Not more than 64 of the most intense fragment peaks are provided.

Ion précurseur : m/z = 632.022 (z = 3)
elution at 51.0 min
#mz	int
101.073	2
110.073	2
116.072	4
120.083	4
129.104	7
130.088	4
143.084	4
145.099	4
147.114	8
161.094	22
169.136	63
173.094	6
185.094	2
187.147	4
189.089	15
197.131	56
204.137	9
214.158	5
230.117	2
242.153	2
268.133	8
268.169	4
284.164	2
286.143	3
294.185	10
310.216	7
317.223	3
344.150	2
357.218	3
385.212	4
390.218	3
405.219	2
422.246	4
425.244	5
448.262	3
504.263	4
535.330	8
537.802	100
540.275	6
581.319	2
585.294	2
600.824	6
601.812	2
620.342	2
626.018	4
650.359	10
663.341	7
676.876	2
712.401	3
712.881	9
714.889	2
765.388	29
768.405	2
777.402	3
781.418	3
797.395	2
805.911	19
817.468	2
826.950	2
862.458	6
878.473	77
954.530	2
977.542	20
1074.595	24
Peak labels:
101.073 a(1)
110.073 imm. H
129.104 y(1)-H2O
130.088 y(1)-NH3
147.114 y(1)
204.137 y(2)
214.158 a(2)
242.153 b(2)
317.223 y(3)
448.262 y(4)
601.812 b(11)-H2O 2+
620.342 y(11) 2+
626.018 prec-H2O 3+
676.876 y(12) 2+
712.401 y(13) 2+
714.889 b(13)-H2O 2+
826.950 y(15) 2+
Matches:
#1 QLTQALNHENALLMIGK [good]
PTMs: none
Elemental formula: C82H140N24O25S
Monoisotopic mass: 1893.0142 Da
Explained intensity: 10%
Bond coverage: 8 of 16
Probably mixed in: ATIGEVGNAEHSLINWGK/3 at m/z 632.67, with b(2) 173.094, y(3) 390.218, y(4) 504.263, y(7) 817.468, y(8) 954.530

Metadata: Recorded for this sample: material: bacterial cells; medium: meat simulation medium; time: exponential growth phase. Proteolysis: trypsin. Setup: Q Exactive HF-X, HCD.